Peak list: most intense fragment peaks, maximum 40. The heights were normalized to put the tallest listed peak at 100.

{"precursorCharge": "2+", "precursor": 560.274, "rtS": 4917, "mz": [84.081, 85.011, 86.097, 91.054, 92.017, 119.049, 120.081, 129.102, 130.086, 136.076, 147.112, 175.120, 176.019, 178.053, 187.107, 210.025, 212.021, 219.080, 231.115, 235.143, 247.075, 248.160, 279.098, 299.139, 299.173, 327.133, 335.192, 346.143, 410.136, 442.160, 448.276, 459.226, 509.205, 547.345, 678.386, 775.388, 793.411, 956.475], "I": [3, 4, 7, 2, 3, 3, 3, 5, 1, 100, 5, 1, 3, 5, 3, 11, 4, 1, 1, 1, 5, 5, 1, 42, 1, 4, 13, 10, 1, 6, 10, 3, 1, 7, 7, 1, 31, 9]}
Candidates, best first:
* YYDMVLSTK: 99%
Modified residues: none | Formula: C51H78N10O16S | Calculated mass: 1118.5318 Da | Share of listed intensity explained: 86% | Cleavages seen: 8 of 8 | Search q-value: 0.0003 | Neutral mass: 1118.533 Da
Annotation: 84.081 is K-NH3 immonium, 86.097 is L/I immonium, 129.102 is y1-H2O, 130.086 is y1-NH3, 136.076 is Y immonium, 147.112 is y1, 219.080 is int DM-CO, 231.115 is int MV, 247.075 is int DM, 248.160 is y2, 279.098 is int YD, 299.139 is a2, 327.133 is b2, 335.192 is y3, 346.143 is int DMV, 410.136 is int YDM, 442.160 is b3, 448.276 is y4, 459.226 is int DMVL, 509.205 is int YDMV, 547.345 is y5, 678.386 is y6, 793.411 is y7, 956.475 is y8

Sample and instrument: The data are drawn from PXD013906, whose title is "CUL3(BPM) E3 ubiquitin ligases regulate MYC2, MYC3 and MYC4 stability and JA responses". The biological source of the sample is Arabidopsis thaliana. Experimental condition: material: seedlings; genotype: 35S:GFP-BPM6 overexpression; extract: co-immunoprecipitation. Proteins were cut into peptides with trypsin. Instrument for these spectra: Q Exactive.